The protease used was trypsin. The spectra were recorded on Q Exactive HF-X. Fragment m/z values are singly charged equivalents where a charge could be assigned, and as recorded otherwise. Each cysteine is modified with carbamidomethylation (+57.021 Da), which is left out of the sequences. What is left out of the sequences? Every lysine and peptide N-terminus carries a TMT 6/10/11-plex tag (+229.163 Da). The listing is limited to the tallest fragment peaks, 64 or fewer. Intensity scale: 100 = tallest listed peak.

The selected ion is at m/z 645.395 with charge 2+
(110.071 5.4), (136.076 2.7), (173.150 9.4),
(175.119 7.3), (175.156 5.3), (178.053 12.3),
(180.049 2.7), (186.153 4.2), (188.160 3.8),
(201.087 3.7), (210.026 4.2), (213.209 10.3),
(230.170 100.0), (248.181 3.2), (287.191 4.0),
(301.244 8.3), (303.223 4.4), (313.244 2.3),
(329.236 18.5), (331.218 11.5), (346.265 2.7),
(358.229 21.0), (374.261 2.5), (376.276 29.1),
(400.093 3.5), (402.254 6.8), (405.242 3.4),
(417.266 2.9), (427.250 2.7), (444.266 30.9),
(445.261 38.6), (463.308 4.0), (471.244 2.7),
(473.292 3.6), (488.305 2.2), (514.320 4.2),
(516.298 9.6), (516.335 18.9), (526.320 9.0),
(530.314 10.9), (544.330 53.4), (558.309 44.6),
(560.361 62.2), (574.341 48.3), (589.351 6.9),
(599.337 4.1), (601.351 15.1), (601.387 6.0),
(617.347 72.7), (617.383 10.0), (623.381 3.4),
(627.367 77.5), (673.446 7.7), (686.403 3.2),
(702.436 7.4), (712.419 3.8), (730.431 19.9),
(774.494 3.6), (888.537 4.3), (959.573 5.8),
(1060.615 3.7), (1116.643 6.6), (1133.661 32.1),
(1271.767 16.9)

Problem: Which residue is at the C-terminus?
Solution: The residue is lysine (K).

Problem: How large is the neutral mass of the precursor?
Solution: 1288.775 Da, calculated as (m/z − 1.00728) × 2.

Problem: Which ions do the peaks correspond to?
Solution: 230.170 = whole tag | 617.347 = b4 | 560.361 = y3 | 376.276 = y1 | 730.431 = b5 | 331.218 = b1 | 516.298 = b3 | 673.446 = y4 | 702.436 = a5 | 589.351 = a4 | 402.254 = b2 | 959.573 = y7 | 303.223 = a1 | 888.537 = y6 | 599.337 = b4-18 | 463.308 = y2 | 712.419 = b5-18 | 774.494 = y5 | 374.261 = a2 | 488.305 = a3

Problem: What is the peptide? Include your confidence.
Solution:
- TANTLPSK | 0.99

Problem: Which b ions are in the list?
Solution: b1, b2, b3, b4 and b5.

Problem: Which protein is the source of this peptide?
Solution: Interleukin-1 receptor-associated kinase 4 (IRAK4, Q9NWZ3), residues 108 to 115.